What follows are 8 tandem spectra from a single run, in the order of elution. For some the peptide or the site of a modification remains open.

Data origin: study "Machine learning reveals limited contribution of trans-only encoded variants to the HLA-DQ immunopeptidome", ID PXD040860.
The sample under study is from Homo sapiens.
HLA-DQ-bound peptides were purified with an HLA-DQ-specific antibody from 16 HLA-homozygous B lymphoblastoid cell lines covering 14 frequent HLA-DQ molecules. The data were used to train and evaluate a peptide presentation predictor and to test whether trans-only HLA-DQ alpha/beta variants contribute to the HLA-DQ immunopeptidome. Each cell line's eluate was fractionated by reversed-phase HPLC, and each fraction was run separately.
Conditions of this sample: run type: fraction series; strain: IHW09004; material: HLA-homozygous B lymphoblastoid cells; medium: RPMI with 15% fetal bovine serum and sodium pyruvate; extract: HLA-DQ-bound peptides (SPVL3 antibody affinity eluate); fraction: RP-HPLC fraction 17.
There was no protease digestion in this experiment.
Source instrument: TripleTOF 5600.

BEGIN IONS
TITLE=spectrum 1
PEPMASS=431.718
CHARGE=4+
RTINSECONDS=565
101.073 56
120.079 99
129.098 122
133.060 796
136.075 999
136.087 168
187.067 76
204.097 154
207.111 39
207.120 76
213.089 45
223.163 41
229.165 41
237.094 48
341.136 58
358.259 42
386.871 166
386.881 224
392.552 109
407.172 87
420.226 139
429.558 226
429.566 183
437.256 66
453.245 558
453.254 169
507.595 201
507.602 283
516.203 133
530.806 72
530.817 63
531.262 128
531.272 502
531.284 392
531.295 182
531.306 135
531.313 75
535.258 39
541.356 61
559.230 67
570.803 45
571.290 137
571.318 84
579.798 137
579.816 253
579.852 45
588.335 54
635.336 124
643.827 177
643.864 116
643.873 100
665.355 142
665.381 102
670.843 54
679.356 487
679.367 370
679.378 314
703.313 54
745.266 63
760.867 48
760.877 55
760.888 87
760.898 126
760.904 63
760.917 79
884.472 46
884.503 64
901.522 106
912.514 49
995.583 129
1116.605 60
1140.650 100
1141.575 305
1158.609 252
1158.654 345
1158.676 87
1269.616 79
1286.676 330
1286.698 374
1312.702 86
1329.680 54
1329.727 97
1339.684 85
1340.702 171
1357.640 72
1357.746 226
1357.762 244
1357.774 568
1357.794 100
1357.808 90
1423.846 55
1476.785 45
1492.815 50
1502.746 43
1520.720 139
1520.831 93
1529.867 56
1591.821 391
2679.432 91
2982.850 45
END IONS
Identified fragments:
ion	m/z
y1	133.060
y2	204.097
b10	1158.609
b10++	579.816
b10+++	386.871
b11	1286.676
b11++	643.827
b11+++	429.558
b12	1357.746
b12++	679.356
b12+++	453.245
b13	1520.720
b13++	760.888
b13+++	507.595
b14	1591.821
b14+++	531.272
y2-NH3	187.067
b10-NH3	1141.575
b10-H2O++	570.803
b10-NH3++	571.290
b11-NH3	1269.616
b11-NH3++	635.336
b12-H2O	1339.684
b12-NH3	1340.702
b12-NH3++	670.843
b13-H2O	1502.746
a12	1329.727
internal-PD	213.089
Imm-Q	101.073
Imm-F	120.079
Imm-Y	136.075
Peptide: TRRARASFPDQAYAN (0.55); other (0.45)

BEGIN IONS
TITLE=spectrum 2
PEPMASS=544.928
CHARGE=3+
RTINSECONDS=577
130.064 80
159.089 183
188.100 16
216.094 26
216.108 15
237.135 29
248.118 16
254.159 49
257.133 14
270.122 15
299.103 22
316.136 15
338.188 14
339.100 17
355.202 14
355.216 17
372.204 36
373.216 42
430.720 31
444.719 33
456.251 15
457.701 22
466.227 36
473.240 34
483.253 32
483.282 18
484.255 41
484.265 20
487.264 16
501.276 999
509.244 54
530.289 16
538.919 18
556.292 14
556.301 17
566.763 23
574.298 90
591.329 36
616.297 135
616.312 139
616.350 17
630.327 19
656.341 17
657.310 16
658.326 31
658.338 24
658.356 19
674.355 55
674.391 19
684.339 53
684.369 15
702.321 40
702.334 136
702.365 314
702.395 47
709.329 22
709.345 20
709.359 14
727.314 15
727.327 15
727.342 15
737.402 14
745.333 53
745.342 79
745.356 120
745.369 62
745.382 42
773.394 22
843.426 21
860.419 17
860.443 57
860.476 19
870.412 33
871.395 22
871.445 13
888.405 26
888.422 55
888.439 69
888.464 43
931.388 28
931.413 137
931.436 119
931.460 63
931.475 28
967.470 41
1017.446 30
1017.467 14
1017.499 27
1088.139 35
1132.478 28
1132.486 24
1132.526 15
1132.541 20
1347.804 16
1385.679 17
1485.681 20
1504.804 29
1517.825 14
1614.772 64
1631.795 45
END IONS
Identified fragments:
ion	m/z
y2	248.118
y4	501.276
y5	616.312
y6	745.342
y7	931.436
y7++	466.227
y11++	709.345
b2	216.094
b3	372.204
b4	473.240
b4++	237.135
b5	574.298
b6	702.365
b7	888.439
b7++	444.719
b8	1017.467
b8++	509.244
b9	1132.486
b9++	566.763
b11	1385.679
y4-H2O	483.253
y4-NH3	484.255
y6-H2O	727.342
y7-NH3++	457.701
b5-H2O	556.292
b6-H2O	684.339
b7-H2O	870.412
b7-NH3	871.395
a2	188.100
a6	674.355
a7	860.443
p-H2O+++	538.919
internal-PR	254.159
internal-WE	316.136
internal-PRT	355.216
internal-RTTQ	487.264
Imm-W	159.089
y4-H2O 13C	484.265
Peptide: NTRTTQWEDPRTQ (0.99)
PTMs: none
Intensity explained: 57%
Bond coverage: 9 of 12
Source protein: NEDD4-like E3 ubiquitin-protein ligase WWP2 (WWP2, O00308)

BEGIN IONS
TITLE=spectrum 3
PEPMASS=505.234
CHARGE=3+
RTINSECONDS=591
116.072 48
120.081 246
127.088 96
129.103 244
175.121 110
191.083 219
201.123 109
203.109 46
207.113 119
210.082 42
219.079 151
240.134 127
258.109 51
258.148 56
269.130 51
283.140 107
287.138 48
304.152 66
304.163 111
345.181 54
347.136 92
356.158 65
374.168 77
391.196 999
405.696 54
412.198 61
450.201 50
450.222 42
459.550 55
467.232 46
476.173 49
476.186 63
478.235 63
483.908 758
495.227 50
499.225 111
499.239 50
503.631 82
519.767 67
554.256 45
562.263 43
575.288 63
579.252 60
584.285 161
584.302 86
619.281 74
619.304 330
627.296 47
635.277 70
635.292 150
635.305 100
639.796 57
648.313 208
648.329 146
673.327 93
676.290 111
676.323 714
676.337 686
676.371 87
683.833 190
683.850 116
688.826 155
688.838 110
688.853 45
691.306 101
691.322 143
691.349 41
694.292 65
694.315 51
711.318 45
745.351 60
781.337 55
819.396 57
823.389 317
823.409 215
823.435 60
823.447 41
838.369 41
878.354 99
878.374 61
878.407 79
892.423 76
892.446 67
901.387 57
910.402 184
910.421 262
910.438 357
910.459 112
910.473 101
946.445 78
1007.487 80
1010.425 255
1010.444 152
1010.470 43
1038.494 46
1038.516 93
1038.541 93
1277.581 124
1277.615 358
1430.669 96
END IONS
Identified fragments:
ion	m/z
y1	175.121
y2	304.163
y3	391.196
y5	619.304
y6	676.323
y7	823.389
y7++	412.198
y8	910.421
y9	1038.516
y9++	519.767
y10++	584.285
y11++	648.313
y12++	683.833
b2	219.079
b3	347.136
b4	476.186
b6	691.306
b7	838.369
b9	1010.425
b10++	562.263
y2-NH3	287.138
y3-NH3	374.168
y8-H2O	892.423
y10-H2O++	575.288
y11-H2O	1277.615
y11-NH3++	639.796
b3-CH4SO	283.140
b8-NH3	878.374
a2	191.083
p-CH4SO+++	483.908
p-H2O+++	499.239
internal-IS	201.123
internal-EK-H2O	240.134
internal-QE	258.109
internal-EK	258.148
internal-EKS	345.181
Imm-F	120.081
Peptide: M(ox)AQEKSFGDISER (0.99)
PTMs: oxidation on M1
Intensity explained: 53%
Bond coverage: 12 of 12
Source protein: Polypeptide N-acetylgalactosaminyltransferase 6 (GALNT6, Q8NCL4)

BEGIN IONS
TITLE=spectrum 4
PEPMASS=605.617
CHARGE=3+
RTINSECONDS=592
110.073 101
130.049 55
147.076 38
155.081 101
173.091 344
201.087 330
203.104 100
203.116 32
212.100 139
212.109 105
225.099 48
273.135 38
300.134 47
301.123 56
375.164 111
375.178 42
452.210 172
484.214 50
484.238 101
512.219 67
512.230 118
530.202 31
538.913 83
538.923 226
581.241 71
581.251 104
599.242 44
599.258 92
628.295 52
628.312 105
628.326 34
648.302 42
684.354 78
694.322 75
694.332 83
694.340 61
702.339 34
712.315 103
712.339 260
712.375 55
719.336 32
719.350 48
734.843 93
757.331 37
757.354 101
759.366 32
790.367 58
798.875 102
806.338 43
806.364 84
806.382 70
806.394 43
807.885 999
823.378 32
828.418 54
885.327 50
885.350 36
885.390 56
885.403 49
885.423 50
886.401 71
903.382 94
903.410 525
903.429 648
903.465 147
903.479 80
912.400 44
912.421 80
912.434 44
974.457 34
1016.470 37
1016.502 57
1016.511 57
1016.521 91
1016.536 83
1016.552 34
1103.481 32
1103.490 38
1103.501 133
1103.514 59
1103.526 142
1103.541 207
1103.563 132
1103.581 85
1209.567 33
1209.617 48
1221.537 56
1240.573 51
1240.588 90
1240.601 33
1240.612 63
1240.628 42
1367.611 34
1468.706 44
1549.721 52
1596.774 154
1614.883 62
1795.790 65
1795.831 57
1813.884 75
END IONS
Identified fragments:
ion	m/z
y1	147.076
y5	648.302
y6	719.336
y7	806.364
y8	903.410
y8++	452.210
y9	1016.502
y10	1103.526
y11	1240.588
y12++	702.339
y13++	759.366
y14++	807.885
y14+++	538.923
b2	201.087
b6	712.315
b8	912.421
y1-NH3	130.049
y8-H2O	885.403
y8-NH3	886.401
y14-H2O	1596.774
y14-H2O++	798.875
a2	173.091
internal-PNY	375.164
internal-PNYH	512.230
internal-PNYHS	599.258
internal-PSARTD	628.312
internal-PNYHSL	712.339
Imm-H	110.073
Peptide: AEPNYHSLPSARTDEQ (0.99)
PTMs: none
Intensity explained: 46%
Bond coverage: 11 of 15
Source protein: Ragulator complex protein LAMTOR1 (LAMTOR1, Q6IAA8)

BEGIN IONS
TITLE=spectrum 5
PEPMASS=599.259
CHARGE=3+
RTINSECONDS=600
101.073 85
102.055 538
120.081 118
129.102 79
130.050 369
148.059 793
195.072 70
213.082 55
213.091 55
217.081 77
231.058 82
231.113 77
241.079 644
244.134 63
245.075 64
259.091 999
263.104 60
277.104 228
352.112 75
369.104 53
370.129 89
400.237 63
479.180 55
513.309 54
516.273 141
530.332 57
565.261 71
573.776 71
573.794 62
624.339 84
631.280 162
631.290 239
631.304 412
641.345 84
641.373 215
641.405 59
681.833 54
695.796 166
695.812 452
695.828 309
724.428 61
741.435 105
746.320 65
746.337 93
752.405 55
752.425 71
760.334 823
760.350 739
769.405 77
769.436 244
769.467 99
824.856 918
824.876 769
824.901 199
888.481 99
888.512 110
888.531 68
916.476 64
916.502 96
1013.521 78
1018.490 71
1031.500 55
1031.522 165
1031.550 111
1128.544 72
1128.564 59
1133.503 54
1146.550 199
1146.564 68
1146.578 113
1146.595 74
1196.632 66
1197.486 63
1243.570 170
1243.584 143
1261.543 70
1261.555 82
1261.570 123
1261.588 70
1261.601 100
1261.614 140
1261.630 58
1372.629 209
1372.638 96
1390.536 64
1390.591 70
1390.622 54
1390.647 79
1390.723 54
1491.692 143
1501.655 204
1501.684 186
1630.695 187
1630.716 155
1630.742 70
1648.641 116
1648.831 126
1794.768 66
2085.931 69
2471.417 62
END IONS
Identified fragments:
ion	m/z
y1	148.059
y2	277.104
b2	244.134
b3	400.237
b4	513.309
b5	641.373
b6	769.436
b7	916.502
b8	1031.522
b8++	516.273
b9	1146.550
b9++	573.776
b10	1261.588
b10++	631.290
b11	1390.622
b11++	695.812
b12++	760.334
b13++	824.856
y1-H2O	130.050
y2-H2O	259.091
b5-NH3	624.339
b6-NH3	752.405
b8-H2O	1013.521
b9-H2O	1128.544
b9-NH3++	565.261
b10-H2O	1243.570
b11-H2O	1372.629
b12-H2O	1501.655
b13-H2O	1630.695
a6	741.435
a7	888.512
internal-DE-CO	217.081
internal-DD	231.058
internal-DE	245.075
internal-FD	263.104
Imm-Q	101.073
Imm-E	102.055
Imm-F	120.081
Peptide: KDRIQQFDDDEEEE (0.99)
PTMs: none
Intensity explained: 52%
Bond coverage: 12 of 13
Source protein: Serine/threonine-protein phosphatase 6 regulatory subunit 1 (PPP6R1, Q9UPN7)

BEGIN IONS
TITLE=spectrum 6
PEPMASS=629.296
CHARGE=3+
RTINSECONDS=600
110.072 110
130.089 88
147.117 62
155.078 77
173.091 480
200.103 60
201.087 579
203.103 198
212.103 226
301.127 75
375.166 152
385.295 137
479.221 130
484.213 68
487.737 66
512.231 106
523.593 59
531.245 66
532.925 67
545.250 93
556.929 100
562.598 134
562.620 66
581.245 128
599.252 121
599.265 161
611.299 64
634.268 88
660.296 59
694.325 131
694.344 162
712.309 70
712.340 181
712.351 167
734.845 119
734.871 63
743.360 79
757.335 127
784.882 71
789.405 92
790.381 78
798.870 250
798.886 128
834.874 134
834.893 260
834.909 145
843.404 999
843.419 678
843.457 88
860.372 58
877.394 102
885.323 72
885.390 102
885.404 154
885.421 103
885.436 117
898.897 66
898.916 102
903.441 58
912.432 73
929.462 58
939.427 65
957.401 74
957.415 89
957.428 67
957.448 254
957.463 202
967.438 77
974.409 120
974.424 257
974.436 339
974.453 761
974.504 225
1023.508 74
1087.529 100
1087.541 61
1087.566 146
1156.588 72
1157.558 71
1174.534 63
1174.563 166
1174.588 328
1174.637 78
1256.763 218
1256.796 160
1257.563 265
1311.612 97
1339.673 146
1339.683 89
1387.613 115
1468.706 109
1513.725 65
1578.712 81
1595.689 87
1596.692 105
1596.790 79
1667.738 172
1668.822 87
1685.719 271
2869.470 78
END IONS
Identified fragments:
ion	m/z
y7	790.381
y8	877.394
y9	974.453
y9++	487.737
y10	1087.541
y11	1174.563
y12	1311.612
y15++	843.404
y15+++	562.598
b2	201.087
b6	712.309
b8	912.432
b15	1668.822
b15++	834.893
b16++	898.916
y2-H2O	200.103
y8-NH3	860.372
y9-NH3	957.428
y9-NH3++	479.221
y11-H2O	1156.588
y11-NH3	1157.558
y15-H2O	1667.738
a2	173.091
internal-PNY	375.166
internal-PNYH	512.231
internal-PNYHS	599.265
internal-PNYHSL	712.340
Imm-H	110.072
Peptide: AEPNYHSLPSARTDEQA (0.99)
PTMs: none
Intensity explained: 37%
Bond coverage: 9 of 16
Source protein: Ragulator complex protein LAMTOR1 (LAMTOR1, Q6IAA8)

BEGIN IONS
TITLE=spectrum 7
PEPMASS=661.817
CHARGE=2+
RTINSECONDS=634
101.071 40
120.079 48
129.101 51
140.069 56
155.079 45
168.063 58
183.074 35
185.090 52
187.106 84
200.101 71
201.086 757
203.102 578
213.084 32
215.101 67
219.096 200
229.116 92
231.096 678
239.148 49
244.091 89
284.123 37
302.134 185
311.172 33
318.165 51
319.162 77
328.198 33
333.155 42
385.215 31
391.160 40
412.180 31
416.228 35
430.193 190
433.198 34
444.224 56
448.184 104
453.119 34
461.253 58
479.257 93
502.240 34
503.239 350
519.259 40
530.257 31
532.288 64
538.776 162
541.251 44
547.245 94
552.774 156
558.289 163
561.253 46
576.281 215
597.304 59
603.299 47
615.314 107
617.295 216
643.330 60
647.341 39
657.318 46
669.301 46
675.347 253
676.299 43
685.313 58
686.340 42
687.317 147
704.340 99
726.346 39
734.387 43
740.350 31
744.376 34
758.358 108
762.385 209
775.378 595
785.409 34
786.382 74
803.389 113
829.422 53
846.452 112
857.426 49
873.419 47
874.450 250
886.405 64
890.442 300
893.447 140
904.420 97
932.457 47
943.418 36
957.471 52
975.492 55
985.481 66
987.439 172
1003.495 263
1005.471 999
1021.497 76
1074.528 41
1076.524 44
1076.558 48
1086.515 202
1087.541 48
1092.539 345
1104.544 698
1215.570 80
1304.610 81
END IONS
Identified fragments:
ion	m/z
y2	219.096
y3	318.165
y4	433.198
y5	561.253
y8	893.447
y9	1021.497
y10	1092.539
b2	231.096
b3	302.134
b4	430.193
b5	558.289
b6	615.314
b7	762.385
b8	890.442
b9	1005.471
b9++	503.239
b10	1104.544
b10++	552.774
b11++	617.295
y2-H2O	201.086
y9-H2O	1003.495
y9-H2O++	502.240
y10-H2O	1074.528
b2-H2O	213.084
b3-H2O	284.123
b4-H2O	412.180
b5-NH3	541.251
b6-H2O	597.304
b7-H2O	744.376
b8-NH3	873.419
b9-H2O	987.439
b10-H2O	1086.515
b10-NH3	1087.541
b11-H2O	1215.570
a2	203.102
a7	734.387
a10	1076.558
internal-DV-CO	187.106
internal-AQ	200.101
internal-DV	215.101
internal-VE	229.116
internal-QD	244.091
internal-AQK	328.198
internal-GFQ	333.155
internal-FQD	391.160
internal-GFQD	448.184
internal-QKGF	461.253
Imm-Q	101.071
Imm-F	120.079
Peptide: TEAQKGFQDVEA (0.99)
PTMs: none
Intensity explained: 67%
Bond coverage: 10 of 11
Source protein: Bone marrow stromal antigen 2 (BST2, Q10589)

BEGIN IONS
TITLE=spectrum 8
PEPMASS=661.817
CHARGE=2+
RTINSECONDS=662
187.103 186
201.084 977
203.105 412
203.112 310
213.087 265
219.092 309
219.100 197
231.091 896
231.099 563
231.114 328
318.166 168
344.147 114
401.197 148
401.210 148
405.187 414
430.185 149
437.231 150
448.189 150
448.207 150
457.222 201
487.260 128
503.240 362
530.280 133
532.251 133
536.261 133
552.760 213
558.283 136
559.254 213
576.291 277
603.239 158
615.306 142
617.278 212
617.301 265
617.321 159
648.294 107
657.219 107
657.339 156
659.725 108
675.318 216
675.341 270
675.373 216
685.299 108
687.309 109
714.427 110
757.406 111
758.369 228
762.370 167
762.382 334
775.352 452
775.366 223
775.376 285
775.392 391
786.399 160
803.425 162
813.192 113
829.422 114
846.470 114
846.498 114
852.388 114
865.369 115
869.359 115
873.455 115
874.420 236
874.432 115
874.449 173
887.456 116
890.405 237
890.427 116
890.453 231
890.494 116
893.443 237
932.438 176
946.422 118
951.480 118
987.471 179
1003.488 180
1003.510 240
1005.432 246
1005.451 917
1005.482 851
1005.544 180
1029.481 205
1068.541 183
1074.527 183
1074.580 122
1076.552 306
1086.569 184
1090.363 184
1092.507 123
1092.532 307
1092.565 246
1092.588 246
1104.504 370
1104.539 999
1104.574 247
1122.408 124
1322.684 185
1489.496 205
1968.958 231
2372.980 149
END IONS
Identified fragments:
ion	m/z
y2	219.100
y3	318.166
y8	893.443
y10	1092.532
b2	231.099
b4	430.185
b5	558.283
b6	615.306
b7	762.382
b8	890.427
b9	1005.451
b9++	503.240
b10	1104.539
b10++	552.760
b11++	617.301
y2-H2O	201.084
y9-H2O	1003.488
y10-H2O	1074.527
b2-H2O	213.087
b9-H2O	987.471
a2	203.105
a10	1076.552
internal-DVE	344.147
internal-GFQD	448.189
Peptide: TEAQKGFQDVEA (0.99)
PTMs: none
Intensity explained: 34%
Bond coverage: 9 of 11
Source protein: Bone marrow stromal antigen 2 (BST2, Q10589)